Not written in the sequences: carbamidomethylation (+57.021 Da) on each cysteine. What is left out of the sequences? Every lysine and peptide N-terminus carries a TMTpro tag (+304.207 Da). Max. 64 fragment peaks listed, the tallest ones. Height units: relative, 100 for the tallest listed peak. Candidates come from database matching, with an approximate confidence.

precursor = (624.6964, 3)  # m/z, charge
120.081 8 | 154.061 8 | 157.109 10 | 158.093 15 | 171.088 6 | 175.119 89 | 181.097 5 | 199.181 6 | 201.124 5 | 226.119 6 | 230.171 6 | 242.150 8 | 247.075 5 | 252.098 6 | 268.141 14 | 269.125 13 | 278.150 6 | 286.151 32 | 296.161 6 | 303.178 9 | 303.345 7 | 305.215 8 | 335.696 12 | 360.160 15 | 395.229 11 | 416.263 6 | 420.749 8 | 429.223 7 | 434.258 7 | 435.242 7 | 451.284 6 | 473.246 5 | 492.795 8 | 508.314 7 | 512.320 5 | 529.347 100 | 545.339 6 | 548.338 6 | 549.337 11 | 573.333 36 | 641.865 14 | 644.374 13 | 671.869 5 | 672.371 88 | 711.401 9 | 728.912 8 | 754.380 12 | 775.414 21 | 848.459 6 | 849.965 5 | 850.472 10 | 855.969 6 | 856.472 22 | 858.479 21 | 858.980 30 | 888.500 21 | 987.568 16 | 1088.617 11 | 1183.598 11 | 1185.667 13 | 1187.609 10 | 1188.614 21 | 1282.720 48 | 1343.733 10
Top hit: ERPPTVIMDLIQR (99%)
Modifications: only the fixed ones
Formula: C76[13C]7H143N21[15N]2O23S
Monoisotopic mass: 1871.0623 Da
Intensity explained: 71%
Bond coverage: 12 of 12
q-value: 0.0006
Organism: Rattus norvegicus
Identified fragments: 175.119 y(1), 303.178 y(2), 416.263 y(3), 529.347 y(4), 644.374 y(5), 775.414 y(6), 888.500 y(7), 987.568 y(8), 1088.617 y(9), 1185.667 y(10), 1282.720 y(11), 641.865 y(11)^2, 434.258 b(1), 492.795 b(6)^2, 549.337 b(7)^2, 1343.733 b(9), 672.371 b(9)^2, 728.912 b(10)^2, 157.109 y(1)-H2O, 158.093 y(1)-NH3, 286.151 y(2)-NH3, 512.320 y(4)-NH3, 711.401 y(12)-NH3^2, 573.333 b(2)-NH3, 335.696 b(3)-NH3^2, 201.124 internal TV, 242.150 internal IQ, 247.075 internal MD, 278.150 internal PPT-H2O, 296.161 internal PPT, 360.160 internal IMD, 395.229 internal PPTV, 473.246 internal IMDL, 508.314 internal PPTVI, 305.215 whole tag

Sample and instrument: The sample derives from Rattus norvegicus. Sample details: material: whole brain. Proteins were subjected to digestion with trypsin. Instrument used: Orbitrap Fusion. Fragmentation used: HCD.